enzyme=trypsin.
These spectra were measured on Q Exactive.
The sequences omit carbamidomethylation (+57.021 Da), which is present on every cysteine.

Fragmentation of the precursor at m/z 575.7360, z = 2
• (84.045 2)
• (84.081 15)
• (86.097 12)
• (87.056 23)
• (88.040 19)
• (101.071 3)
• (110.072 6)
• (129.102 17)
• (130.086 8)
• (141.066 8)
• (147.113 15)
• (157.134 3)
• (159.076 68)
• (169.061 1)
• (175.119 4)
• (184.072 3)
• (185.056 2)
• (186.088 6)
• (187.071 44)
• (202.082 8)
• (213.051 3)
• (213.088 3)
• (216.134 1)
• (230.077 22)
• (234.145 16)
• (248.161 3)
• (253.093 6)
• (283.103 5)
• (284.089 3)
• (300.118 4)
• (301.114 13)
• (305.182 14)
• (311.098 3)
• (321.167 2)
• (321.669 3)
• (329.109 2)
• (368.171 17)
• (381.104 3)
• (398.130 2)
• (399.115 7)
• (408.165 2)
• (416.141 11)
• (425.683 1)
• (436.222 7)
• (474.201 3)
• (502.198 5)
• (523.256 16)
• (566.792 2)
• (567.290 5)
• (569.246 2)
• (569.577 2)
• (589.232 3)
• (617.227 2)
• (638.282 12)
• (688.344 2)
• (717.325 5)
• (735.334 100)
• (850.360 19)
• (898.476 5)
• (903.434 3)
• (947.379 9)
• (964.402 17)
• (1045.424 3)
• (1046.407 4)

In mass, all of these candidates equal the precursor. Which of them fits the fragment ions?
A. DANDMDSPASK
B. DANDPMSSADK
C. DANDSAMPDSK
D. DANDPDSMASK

D
The matched b and y ions number 11 for A, 10 for B, 10 for C and 14 for D.

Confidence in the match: 0.99
Ion assignments: 147.113 y1; 234.145 y2; 305.182 y3; 436.222 y4; 523.256 y5; 638.282 y6; 735.334 y7; 368.171 y7++; 850.360 y8; 425.683 y8++; 964.402 y9; 187.071 b2; 301.114 b3; 416.141 b4; 129.102 y1-H2O; 130.086 y1-NH3; 216.134 y2-H2O; 717.325 y7-H2O; 947.379 y9-NH3; 169.061 b2-H2O; 283.103 b3-H2O; 284.089 b3-NH3; 398.130 b4-H2O; 399.115 b4-NH3; 88.040 a1; 159.076 a2; 186.088 internal AN; 202.082 internal ND-CO; 213.088 internal DP; 230.077 internal ND; 300.118 internal PDS; 502.198 internal PDSMA; 589.232 internal PDSMAS; 84.081 Imm-K-NH3; 87.056 Imm-N